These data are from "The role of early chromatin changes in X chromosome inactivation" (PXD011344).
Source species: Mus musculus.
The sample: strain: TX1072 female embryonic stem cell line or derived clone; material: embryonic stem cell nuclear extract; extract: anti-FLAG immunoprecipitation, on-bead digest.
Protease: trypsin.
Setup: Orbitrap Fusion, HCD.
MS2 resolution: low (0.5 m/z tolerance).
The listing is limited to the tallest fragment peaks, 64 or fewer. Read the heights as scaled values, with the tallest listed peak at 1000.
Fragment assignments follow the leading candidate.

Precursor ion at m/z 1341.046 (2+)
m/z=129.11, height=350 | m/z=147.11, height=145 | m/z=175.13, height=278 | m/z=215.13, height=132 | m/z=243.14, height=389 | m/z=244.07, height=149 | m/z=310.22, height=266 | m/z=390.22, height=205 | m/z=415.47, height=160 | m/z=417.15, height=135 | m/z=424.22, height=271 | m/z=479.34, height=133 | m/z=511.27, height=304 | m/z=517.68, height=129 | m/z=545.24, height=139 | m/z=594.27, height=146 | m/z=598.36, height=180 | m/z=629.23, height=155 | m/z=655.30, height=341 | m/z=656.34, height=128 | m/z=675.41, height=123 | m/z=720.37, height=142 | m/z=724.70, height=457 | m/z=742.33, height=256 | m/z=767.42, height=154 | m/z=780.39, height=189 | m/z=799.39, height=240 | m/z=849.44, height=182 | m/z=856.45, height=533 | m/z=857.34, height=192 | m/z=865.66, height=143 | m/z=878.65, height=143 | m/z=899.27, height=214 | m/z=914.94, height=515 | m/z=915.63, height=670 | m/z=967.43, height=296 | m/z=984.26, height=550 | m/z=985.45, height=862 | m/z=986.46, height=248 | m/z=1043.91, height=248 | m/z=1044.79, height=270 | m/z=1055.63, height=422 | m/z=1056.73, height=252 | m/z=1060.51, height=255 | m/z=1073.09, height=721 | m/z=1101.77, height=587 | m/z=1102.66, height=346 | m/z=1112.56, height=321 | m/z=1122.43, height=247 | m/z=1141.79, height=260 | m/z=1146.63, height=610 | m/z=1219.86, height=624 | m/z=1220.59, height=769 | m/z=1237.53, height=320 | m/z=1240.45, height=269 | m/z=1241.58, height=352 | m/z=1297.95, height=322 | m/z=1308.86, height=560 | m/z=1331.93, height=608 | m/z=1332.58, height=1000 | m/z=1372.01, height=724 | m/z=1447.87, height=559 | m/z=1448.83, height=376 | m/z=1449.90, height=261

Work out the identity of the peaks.
129.11 is y1-H2O, 147.11 is y1, 215.13 is a2, 243.14 is b2, 310.22 is y2, 390.22 is b3, 424.22 is y3, 511.27 is y4, 594.27 is b5, 598.36 is y5, 655.30 is y6, 656.34 is y6 isotope, 742.33 is y7, 780.39 is y16++, 799.39 is y8, 856.45 is y9, 857.34 is y9 isotope, 967.43 is b8-H2O or y10-H2O, 985.45 is y10 or b8, 1073.09 is y21++, 1122.43 is b9, 1146.63 is y22++, 1219.86 is y23++, 1237.53 is b10, 1331.93 is prec-H2O++

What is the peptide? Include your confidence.
LEFFGFEDHDETGGDEGGSGSSNYK
P(correct): 0.99

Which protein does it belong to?
Wings apart-like protein homolog (Wapl, Q65Z40), residues 434 to 458.